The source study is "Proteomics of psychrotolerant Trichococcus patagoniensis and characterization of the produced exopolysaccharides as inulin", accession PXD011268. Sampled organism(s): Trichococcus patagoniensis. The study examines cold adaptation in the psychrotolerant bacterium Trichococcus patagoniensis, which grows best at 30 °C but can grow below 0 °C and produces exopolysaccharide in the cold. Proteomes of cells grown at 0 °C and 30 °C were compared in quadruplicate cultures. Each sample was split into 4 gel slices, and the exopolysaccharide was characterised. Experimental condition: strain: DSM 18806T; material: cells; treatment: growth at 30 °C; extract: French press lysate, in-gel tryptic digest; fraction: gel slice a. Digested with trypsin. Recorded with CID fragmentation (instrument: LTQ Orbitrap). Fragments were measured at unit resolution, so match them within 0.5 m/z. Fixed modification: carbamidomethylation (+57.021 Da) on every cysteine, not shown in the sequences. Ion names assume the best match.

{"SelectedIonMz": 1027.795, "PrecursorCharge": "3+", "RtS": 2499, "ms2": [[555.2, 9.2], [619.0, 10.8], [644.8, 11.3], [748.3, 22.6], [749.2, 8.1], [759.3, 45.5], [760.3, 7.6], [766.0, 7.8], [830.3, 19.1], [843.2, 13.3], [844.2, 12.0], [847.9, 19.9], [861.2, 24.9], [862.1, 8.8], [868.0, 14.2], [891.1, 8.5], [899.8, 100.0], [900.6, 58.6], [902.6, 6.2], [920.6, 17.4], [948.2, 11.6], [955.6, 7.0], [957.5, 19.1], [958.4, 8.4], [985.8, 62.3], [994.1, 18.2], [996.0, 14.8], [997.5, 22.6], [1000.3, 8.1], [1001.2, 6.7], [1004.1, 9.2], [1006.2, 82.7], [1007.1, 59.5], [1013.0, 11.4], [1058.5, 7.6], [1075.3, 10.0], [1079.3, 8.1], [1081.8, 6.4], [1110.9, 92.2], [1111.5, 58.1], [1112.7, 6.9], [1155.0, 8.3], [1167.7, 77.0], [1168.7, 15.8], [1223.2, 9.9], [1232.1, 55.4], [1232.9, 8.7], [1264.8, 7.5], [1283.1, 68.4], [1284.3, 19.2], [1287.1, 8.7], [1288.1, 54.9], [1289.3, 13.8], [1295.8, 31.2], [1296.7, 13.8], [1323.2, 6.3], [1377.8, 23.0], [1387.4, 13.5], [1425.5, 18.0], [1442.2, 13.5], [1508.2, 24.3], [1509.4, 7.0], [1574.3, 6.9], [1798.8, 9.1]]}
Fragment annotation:
- 555.2: y5+
- 759.3: y7+ +GM(+15.99)
- 830.3: y8+ +A
- 1058.5: y10+ +S(+27.99)I
- 644.8: y12++ +TE
- 1387.4: y13+ +V
- 1798.8: y16+ +PQW
- 899.8: y16++
- 957.5: y17++ +D
- 985.8: y18++ +G
- 1110.9: y20++ +YS
- 1167.7: y21++ +L
- 1232.1: y22++ +E
- 1295.8: y23++ +Q
- 1377.8: y24++ +Y
- 1442.2: y25++ +E
- 994.1: y26+++ +P
- 619.0: b5+
- 748.3: b6+ +E
- 861.2: b7+ +L
- 847.9: b14++
- 1425.5: b25++
- 1287.1: y23-H2O++
- 1006.2: b8-H2O+
- 948.2: b16++ or y17-H2O++
- 749.2: b6+ isotope
- 760.3: y7+ isotope
- 862.1: b7+ isotope
- 1007.1: b8-H2O+ isotope
Peptide: TPEYQELYSGDPQWVTES(+27.99)IAGM(+15.99)AHDGR
Match confidence: likely
Alternative assignments: TPEYQELYSGDPQWVT(+27.99)ESIAGM(+15.99)AHDGR - unlikely
The doubt is over which residue is modified.
Taxon: Trichococcus patagoniensis
Observed mass: 3080.363 Da